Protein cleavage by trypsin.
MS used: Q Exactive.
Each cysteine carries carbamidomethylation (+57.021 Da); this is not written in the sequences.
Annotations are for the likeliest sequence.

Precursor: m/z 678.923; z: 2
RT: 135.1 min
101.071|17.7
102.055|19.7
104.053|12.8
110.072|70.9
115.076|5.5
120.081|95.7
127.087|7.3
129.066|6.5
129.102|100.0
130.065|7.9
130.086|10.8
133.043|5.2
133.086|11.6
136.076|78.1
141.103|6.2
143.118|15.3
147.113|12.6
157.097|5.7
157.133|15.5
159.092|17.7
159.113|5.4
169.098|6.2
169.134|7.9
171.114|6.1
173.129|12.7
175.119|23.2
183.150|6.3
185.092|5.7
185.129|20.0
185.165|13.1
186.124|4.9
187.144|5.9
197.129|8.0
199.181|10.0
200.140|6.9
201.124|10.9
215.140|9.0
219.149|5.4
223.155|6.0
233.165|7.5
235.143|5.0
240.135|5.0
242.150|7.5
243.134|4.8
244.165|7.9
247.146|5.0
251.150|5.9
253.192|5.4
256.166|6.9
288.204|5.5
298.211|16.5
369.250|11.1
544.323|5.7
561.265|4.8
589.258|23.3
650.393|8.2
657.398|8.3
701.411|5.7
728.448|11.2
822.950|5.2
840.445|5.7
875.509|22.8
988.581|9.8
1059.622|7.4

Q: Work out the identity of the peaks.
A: 175.119: y1, 544.323: y4, 657.398: y5, 728.448: y6, 875.509: y7, 988.581: y8, 1059.622: y9, 185.129: b2, 298.211: b3, 369.250: b4, 157.133: a2, 256.166: int. ALA, 101.071: imm(Q), 120.081: imm(F)

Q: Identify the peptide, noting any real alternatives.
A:
- LALALFALQLQR (prob. 0.99)

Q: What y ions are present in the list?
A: y1, y4, y5, y6, y7, y8 and y9.

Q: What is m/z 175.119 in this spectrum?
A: The identity of the m/z 175.119 peak is y1: the last residue (R), charge 1+.

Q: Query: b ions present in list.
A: b2, b3 and b4.